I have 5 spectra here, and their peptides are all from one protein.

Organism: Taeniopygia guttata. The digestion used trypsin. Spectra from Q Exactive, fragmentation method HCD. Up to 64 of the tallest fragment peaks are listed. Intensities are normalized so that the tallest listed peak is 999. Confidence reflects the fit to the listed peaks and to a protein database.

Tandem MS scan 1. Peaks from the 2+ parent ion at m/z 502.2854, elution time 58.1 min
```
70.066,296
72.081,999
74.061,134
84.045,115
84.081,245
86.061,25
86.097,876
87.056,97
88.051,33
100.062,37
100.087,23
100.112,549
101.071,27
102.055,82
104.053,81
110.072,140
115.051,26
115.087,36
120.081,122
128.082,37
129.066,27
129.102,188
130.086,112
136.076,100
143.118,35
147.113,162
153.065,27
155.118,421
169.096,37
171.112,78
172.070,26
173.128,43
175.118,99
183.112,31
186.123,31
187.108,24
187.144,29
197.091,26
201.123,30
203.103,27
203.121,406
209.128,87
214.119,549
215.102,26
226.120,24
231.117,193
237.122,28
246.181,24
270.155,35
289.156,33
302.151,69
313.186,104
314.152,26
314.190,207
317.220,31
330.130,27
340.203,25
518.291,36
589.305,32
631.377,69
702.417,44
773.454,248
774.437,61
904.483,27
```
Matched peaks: [(72.081, "imm(V)"), (86.097, "imm(L/I)"), (203.121, "a2"), (773.454, "y8"), (84.081, "imm(K-NH3)"), (231.117, "b2"), (129.102, "y1-H2O"), (147.113, "y1"), (130.086, "y1-NH3"), (87.056, "imm(N)"), (104.053, "imm(M)"), (171.112, "internal AV"), (631.377, "y6"), (302.151, "b3"), (702.417, "y7"), (173.128, "internal LS-CO"), (518.291, "y5"), (143.118, "internal AV-CO"), (317.220, "y3"), (183.112, "internal LS-H2O"), (201.123, "internal LS"), (904.483, "y9"), (246.181, "y2")]
Rank 1: VMAALSNAVK
Confidence: 0.99

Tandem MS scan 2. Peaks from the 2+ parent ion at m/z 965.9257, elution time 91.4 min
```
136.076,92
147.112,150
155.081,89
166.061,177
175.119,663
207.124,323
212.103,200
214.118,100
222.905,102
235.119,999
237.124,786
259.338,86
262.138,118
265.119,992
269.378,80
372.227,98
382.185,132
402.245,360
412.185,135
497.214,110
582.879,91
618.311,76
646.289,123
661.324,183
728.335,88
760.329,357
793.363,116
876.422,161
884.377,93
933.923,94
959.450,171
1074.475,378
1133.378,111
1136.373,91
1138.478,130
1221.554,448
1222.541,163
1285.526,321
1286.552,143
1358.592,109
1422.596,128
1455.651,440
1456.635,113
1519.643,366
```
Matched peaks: [(235.119, "internal PH"), (265.119, "b2"), (237.124, "a2"), (175.119, "y1"), (1455.651, "y13-CH4SO"), (1074.475, "y10-CH4SO"), (1519.643, "y13"), (402.245, "y3"), (760.329, "y13(2+)"), (207.124, "internal PH-CO"), (1285.526, "y11"), (661.324, "y6"), (959.450, "y9-CH4SO"), (876.422, "y8"), (412.185, "b3"), (382.185, "internal FPH"), (1138.478, "y10"), (1422.596, "y12"), (646.289, "b5"), (793.363, "b6"), (497.214, "internal PHFD"), (933.923, "p-CH4SO(2+)"), (136.076, "imm(Y)"), (728.335, "y13-CH4SO(2+)")]
Rank 1: TYFPHFDM(+15.99)SQGSDQVR
Confidence: 0.99

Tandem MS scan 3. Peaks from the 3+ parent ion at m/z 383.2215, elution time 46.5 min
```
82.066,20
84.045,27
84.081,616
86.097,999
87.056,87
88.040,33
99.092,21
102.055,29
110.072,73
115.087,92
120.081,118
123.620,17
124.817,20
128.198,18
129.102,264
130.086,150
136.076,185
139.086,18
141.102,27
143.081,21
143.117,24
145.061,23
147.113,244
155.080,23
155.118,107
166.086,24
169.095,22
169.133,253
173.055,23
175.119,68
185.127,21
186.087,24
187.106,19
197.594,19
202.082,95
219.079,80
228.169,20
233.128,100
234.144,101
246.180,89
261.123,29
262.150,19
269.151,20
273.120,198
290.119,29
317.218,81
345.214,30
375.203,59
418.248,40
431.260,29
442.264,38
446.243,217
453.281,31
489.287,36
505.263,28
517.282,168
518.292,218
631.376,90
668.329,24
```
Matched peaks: [(86.097, "imm(L/I)"), (84.081, "imm(K-NH3)"), (129.102, "y1-H2O"), (147.113, "y1"), (518.292, "y5"), (446.243, "b4"), (273.120, "internal SNA"), (517.282, "b5"), (130.086, "y1-NH3"), (202.082, "internal SN"), (115.087, "internal AA-CO"), (631.376, "y6"), (246.180, "y2"), (87.056, "imm(N)"), (317.218, "y3"), (219.079, "internal M(+15.99)A"), (375.203, "b3"), (418.248, "a4"), (489.287, "a5"), (453.281, "b5-CH4SO"), (431.260, "y4"), (186.087, "internal NA"), (143.081, "internal AA"), (185.127, "internal AL"), (228.169, "b2")]
Rank 1: KVM(+15.99)AALSNAVK
Confidence: 0.99

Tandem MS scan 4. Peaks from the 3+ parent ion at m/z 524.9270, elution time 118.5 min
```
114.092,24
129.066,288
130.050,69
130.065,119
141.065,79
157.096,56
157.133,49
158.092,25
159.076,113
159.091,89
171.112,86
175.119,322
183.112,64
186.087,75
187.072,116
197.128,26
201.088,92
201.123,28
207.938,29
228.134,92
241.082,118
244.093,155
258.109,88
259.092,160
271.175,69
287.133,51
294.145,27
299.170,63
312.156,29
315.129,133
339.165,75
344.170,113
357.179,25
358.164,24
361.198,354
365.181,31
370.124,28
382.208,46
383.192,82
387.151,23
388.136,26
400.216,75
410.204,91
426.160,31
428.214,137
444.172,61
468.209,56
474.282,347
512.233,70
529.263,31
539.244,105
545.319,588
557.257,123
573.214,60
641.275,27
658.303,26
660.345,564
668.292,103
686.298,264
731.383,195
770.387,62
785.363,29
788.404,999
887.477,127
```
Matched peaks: [(788.404, "y7"), (545.319, "y4"), (660.345, "y5"), (361.198, "y2"), (474.282, "y3"), (175.119, "y1"), (129.066, "internal GA"), (686.298, "b7"), (731.383, "y6"), (259.092, "internal EE"), (244.093, "internal GAD"), (428.214, "b5"), (315.129, "internal GGAE"), (887.477, "y8"), (557.257, "b6"), (241.082, "internal EE-H2O"), (187.072, "internal AD"), (344.170, "y2-NH3"), (159.076, "internal AD-CO"), (539.244, "b6-H2O"), (668.292, "b7-H2O"), (201.088, "internal AE"), (228.134, "b3"), (410.204, "b5-H2O"), (159.091, "imm(W)"), (258.109, "internal GAE"), (171.112, "b2"), (400.216, "a5"), (186.087, "internal GGA"), (271.175, "a4"), (299.170, "b4"), (770.387, "y7-H2O"), (157.096, "internal VG"), (529.263, "a6"), (785.363, "b8"), (370.124, "internal EEE-H2O"), (658.303, "a7"), (388.136, "internal EEE"), (357.179, "internal EVGA"), (158.092, "y1-NH3"), (387.151, "internal GAEE")]
Rank 1: LGGAEEEVGADALWR
Confidence: 0.99

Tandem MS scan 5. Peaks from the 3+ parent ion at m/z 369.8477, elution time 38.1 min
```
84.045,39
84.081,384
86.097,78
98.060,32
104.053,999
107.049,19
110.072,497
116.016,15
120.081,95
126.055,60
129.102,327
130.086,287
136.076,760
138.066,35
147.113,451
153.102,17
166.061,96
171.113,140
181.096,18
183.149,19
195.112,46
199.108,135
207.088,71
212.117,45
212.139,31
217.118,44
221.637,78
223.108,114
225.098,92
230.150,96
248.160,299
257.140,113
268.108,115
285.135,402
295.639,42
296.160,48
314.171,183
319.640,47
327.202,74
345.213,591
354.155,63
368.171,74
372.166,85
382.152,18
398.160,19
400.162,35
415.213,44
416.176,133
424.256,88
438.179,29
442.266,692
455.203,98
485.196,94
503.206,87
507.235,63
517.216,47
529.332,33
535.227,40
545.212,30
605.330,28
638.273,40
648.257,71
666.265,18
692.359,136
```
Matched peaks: [(104.053, "imm(M)"), (136.076, "imm(Y)"), (442.266, "y4"), (345.213, "y3"), (110.072, "imm(H)"), (147.113, "y1"), (285.135, "internal FH"), (84.081, "imm(K-NH3)"), (129.102, "y1-H2O"), (248.160, "y2"), (130.086, "y1-NH3"), (171.113, "internal PT-CO"), (692.359, "y6"), (199.108, "internal PT"), (416.176, "b3"), (257.140, "internal FH-CO"), (230.150, "y2-H2O"), (120.081, "imm(F)"), (485.196, "b4-H2O"), (225.098, "internal HS"), (424.256, "y4-H2O"), (503.206, "b4"), (372.166, "internal FHS"), (221.637, "y4(2+)"), (327.202, "y3-H2O"), (648.257, "b5-H2O"), (207.088, "internal HS-H2O"), (354.155, "internal FHS-H2O"), (296.160, "internal PPT"), (195.112, "internal PP"), (415.213, "y7(2+)"), (535.227, "internal FHSY"), (638.273, "a5"), (605.330, "y5"), (398.160, "b3-H2O"), (181.096, "internal PT-H2O"), (666.265, "b5")]
Rank 1: MFHSYPPTK
Confidence: 0.99

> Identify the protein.
Hemoglobin alpha, subunit D (HBAD, A0A674HCY7).

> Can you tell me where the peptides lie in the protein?
LGGAEEEVGADALWR (17-31), MFHSYPPTK (32-40), TYFPHFDMSQGSDQVR (41-56), KVMAALSNAVK (61-71), VMAALSNAVK (62-71).

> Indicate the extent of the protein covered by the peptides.
Sequence coverage is 29% (51 of 174 residues).